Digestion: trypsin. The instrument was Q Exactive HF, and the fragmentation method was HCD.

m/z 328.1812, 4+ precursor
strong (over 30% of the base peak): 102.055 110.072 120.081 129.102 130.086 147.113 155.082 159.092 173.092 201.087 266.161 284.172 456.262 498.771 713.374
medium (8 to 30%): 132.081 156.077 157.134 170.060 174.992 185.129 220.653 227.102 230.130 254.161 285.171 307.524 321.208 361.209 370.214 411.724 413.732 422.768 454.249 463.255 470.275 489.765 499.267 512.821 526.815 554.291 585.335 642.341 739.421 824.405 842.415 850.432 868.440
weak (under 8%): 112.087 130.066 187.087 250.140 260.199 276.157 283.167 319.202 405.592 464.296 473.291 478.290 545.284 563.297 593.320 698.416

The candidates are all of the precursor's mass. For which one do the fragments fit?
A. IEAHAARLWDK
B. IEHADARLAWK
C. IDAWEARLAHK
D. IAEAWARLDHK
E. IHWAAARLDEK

D. Matched b and y ion counts: 2 for A, 1 for B, 3 for C, 9 for D and 2 for E.

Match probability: 0.99
Fragment assignments:
147.11: y1
284.17: y2
739.42: y6
370.21: y6²⁺
463.26: y7²⁺
498.77: y8²⁺
563.30: y9²⁺
185.13: b2
456.26: b8²⁺
129.10: y1-H2O
130.09: y1-NH3
266.16: y2-H2O
361.21: y6-H2O²⁺
454.25: y7-H2O²⁺
489.77: y8-H2O²⁺
554.29: y9-H2O²⁺
157.13: a2
102.06: E immonium
110.07: H immonium
112.09: R-NH3 immonium
159.09: W immonium